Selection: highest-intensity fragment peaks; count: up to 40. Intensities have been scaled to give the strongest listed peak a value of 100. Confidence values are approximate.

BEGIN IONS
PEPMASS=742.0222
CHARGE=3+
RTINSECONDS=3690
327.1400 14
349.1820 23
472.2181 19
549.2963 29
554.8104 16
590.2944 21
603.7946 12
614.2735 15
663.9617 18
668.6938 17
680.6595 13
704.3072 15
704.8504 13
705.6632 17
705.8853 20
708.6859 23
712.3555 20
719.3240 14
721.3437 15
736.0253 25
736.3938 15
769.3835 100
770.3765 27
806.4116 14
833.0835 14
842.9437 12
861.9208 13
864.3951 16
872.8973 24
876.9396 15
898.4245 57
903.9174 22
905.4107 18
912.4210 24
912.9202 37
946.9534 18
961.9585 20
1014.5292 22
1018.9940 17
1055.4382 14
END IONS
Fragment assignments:
y3+: 349.1820
y5+: 549.2963
b11++: 590.2944
y6+: 712.3555
parent-H2O+++: 736.0253
y7+: 769.3835
b16-H2O++: 872.8973
y8+: 898.4245
y16-NH3++: 903.9174
y16++: 912.4210
y16++ isotope: 912.9202
y17++: 961.9585
Leading candidate: STLVPHEWTAGFEGYSLSSR
Chance of being right: 0.90
Modifications: none; Formula: C100H146N26O32; Calculated mass: 2223.0596 Da; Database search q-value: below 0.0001; Taxon: Homo sapiens; Measured neutral mass: 2223.045 Da; Peptide ends: one end was not made by the enzyme

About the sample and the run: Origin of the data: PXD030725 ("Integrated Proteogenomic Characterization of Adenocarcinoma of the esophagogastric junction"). The sample analysed here came from Homo sapiens. The sample: material: esophagogastric junction tissue. Enzyme: trypsin. Data acquired on autoflex.